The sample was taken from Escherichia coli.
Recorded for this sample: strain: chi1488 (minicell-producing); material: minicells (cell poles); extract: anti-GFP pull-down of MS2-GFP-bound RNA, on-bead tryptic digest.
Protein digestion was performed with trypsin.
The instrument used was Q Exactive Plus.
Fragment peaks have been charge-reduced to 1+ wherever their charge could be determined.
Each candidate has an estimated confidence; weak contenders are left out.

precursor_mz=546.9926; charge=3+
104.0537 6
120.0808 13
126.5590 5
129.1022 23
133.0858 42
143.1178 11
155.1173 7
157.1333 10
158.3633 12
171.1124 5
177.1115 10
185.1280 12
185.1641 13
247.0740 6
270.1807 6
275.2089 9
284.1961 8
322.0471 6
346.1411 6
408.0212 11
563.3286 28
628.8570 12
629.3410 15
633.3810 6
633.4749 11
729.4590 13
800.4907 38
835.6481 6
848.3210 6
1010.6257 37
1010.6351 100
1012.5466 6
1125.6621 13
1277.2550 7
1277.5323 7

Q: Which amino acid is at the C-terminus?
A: The residue is lysine (K).

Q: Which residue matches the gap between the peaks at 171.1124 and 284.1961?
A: The distance between the peaks is 113.0837, which fits the residue mass of leucine or isoleucine (L/I), 113.0841.

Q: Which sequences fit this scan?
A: LGIVMDPIANINIKK
Probability correct: 0.99

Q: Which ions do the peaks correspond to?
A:
- 1010.6351: y9
- 800.4907: y7
- 563.3286: y10^2
- 129.1022: y1-18
- 629.3410: b6
- 1125.6621: y10
- 729.4590: y6
- 628.8570: y11^2
- 185.1280: int(IA)
- 143.1178: a2
- 157.1333: int(IA-28)
- 275.2089: y2
- 284.1961: b3
- 247.0740: int(MD)
- 270.1807: int(GIV)
- 104.0537: immonium M
- 346.1411: int(VMD)
- 171.1124: b2

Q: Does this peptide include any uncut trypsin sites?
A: Uncut after K14; total 1.

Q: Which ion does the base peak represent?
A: m/z 1010.6351 represents y9, namely the last 9 residues (PIANINIKK), charge 1+.